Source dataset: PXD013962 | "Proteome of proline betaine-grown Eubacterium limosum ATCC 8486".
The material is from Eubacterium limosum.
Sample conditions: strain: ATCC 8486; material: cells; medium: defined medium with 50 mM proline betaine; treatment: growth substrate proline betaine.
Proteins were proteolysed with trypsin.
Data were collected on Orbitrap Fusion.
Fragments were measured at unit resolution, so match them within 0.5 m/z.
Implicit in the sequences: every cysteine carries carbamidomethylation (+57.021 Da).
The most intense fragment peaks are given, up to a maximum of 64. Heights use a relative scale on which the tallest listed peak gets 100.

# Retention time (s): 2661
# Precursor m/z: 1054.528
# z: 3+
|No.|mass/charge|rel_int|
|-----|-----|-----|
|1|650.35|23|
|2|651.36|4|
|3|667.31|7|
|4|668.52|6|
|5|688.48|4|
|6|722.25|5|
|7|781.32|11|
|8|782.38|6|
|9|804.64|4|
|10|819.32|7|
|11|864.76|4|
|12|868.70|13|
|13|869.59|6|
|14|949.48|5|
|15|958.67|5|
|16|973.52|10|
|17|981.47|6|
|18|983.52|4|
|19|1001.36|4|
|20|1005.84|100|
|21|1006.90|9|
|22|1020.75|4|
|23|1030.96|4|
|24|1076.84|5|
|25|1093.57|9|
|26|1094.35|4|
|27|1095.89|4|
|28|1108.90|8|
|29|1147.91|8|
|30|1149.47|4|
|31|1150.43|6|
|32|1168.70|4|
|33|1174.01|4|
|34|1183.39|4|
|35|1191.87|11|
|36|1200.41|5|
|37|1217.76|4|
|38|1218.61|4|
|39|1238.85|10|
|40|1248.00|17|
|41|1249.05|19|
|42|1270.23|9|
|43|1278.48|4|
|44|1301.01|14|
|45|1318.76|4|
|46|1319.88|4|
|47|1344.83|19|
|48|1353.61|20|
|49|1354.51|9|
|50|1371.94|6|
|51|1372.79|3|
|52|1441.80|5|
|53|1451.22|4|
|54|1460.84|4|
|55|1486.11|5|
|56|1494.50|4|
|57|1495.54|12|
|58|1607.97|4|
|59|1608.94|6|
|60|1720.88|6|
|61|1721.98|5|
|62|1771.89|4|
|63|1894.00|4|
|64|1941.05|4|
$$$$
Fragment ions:
| m/z | ion |
|---|---|
| 650.35 | y5 |
| 781.32 | y6 |
| 981.47 | y8 |
| 1270.23 | y10 |
| 1093.57 | y21(2+) |
| 1248.00 | y24(2+) |
| 1353.61 | y26(2+) |
| 667.31 | b6 |
| 1217.76 | b12 |
| 1607.97 | b16 |
| 1720.88 | b17 |
| 1147.91 | b23(2+) |
| 651.36 | y5 M+1 |
| 782.38 | y6 M+1 |
| 1721.98 | b17 M+1 |
Sequence: IETLPIPVIAAVN(+0.98)GFALGGGCELSMSCDIR (0.70)